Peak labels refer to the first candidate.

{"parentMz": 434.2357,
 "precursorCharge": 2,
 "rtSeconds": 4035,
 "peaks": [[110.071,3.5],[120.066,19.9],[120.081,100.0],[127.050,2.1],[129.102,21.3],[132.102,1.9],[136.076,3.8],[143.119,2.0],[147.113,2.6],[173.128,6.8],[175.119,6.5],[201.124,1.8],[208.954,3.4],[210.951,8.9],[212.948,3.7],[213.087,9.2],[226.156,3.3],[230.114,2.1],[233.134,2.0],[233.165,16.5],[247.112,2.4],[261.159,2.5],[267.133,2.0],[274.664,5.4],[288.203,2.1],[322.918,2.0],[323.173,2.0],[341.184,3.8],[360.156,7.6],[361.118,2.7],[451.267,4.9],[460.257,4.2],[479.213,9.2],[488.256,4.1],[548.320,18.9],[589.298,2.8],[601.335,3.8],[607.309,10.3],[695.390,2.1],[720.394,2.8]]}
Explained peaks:
m/z 120.081: Imm-F
m/z 120.066: y1+
m/z 233.165: a2+
m/z 607.309: y5+
m/z 213.087: int PD
m/z 479.213: y4+
m/z 360.156: int PDF
m/z 341.184: int KPD
m/z 601.335: b5+
m/z 226.156: int KP
m/z 720.394: y6+
m/z 589.298: y5-H2O+
m/z 261.159: b2+
m/z 267.133: y2+
Peptide call: FLKPDFT - secure
PTMs: none; Chemical formula: C43H62N8O11; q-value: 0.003; Source protein: Dipeptidyl peptidase 3 (dpp3, Q6DI20); Residues: 368-374; Neutral mass: 866.457 Da; Termini: one end was not made by the enzyme

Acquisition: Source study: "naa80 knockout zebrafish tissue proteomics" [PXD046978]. Taxon: Danio rerio. Sample conditions: material: gut; genotype: wild type. Proteins were subjected to digestion with trypsin. Acquisition details: instrument Orbitrap Exploris 480, fragmentation HCD.